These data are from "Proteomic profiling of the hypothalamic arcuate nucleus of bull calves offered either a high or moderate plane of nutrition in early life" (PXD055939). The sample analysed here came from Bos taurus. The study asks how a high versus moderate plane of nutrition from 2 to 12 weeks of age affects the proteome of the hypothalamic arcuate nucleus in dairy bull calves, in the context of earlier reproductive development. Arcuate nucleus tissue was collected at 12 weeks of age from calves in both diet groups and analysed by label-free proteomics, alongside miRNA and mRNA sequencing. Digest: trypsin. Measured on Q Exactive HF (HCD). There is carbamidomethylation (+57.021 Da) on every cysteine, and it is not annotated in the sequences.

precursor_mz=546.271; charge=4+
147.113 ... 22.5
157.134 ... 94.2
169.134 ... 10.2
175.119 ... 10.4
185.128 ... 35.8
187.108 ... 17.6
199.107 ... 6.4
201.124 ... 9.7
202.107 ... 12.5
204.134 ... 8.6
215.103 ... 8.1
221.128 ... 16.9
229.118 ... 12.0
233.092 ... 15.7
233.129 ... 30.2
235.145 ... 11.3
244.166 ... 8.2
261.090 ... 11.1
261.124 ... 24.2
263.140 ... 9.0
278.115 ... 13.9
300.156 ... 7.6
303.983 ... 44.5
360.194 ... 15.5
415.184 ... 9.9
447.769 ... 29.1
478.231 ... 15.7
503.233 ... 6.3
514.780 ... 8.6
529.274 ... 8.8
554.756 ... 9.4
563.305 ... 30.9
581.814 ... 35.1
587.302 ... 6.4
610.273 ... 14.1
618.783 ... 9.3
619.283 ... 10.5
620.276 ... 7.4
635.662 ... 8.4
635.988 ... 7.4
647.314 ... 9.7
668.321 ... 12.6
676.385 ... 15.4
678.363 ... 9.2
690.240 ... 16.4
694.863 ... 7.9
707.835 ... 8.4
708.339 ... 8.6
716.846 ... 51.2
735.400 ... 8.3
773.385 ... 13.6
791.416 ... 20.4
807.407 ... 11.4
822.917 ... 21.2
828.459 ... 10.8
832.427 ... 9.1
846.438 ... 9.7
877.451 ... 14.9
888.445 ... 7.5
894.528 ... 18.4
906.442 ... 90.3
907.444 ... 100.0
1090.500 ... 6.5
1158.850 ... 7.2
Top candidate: YNPYVLPVQCTGKRDEDK 90%
Calculated mass: 2181.0525 Da | Bonds covered: 8 of 17 | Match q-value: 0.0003 | Protein match: Sodium/potassium-transporting ATPase subunit beta (ATP1B1, G3MWR4) | Residues: 204-221 | Taxon: Bos taurus | Measured neutral mass: 2181.055 Da
Ions assigned: 147.11 is y1, 261.09 is b2-NH3, 278.12 is b2, 360.19 is int. PYV, 478.23 is y12³⁺, 529.27 is int. KRDE, 554.76 is y9²⁺, 610.27 is y10-NH3²⁺, 618.78 is y10²⁺, 619.28 is b5-H2O, 620.28 is b5-NH3, 635.66 is y16³⁺, 668.32 is y11²⁺, 707.84 is y12-H2O²⁺, 708.34 is y12-NH3²⁺, 716.85 is y12²⁺, 773.39 is y13²⁺, 822.92 is y14²⁺, 1090.50 is y9-H2O